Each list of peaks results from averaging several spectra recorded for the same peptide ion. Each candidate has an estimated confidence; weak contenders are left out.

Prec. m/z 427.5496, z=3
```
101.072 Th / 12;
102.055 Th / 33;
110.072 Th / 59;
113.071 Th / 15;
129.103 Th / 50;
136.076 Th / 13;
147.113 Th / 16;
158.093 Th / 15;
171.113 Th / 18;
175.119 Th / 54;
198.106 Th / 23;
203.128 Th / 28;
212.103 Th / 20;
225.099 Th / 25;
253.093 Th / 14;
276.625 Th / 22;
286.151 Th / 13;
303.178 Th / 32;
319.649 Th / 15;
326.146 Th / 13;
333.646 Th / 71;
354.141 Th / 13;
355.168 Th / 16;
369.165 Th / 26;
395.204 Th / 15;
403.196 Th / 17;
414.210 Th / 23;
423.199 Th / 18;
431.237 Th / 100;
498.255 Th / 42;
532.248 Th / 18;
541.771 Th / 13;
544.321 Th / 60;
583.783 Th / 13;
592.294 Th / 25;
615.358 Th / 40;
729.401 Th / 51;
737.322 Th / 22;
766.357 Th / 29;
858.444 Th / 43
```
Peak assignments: 431.24 -> y3+; 333.65 -> b6++; 544.32 -> y4+; 110.07 -> imm(H); 175.12 -> y1+; 729.40 -> y6+; 858.44 -> y7+; 498.26 -> y8++; 615.36 -> y5+; 102.06 -> imm(E); 303.18 -> y2+; 369.17 -> b7++; 225.10 -> internal-SH; 592.29 -> y10++; 414.21 -> y3-NH3+; 276.63 -> b5++; 737.32 -> b7+; 212.10 -> b4++; 171.11 -> a2+; 423.20 -> b4+; 158.09 -> y1-NH3+; 395.20 -> a4+; 583.78 -> y10-NH3++; 541.77 -> y9++; 354.14 -> internal-SHE; 326.15 -> internal-TSH; 101.07 -> imm(Q)
Proposed peptide: PTSHENALQQR, secure, 99%
Modified residues: none
Chemical formula: C52H85N19O19
Calculated monoisotopic mass: 1279.6269 Da
Backbone bonds with an ion: 10 of 10
From protein: Uncharacterized protein YjjI (yjjI, P37342)
Protein's organism: Escherichia coli
Residues whose order the peaks leave open: none

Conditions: The sample comes from Escherichia coli. Dissociation method: HCD.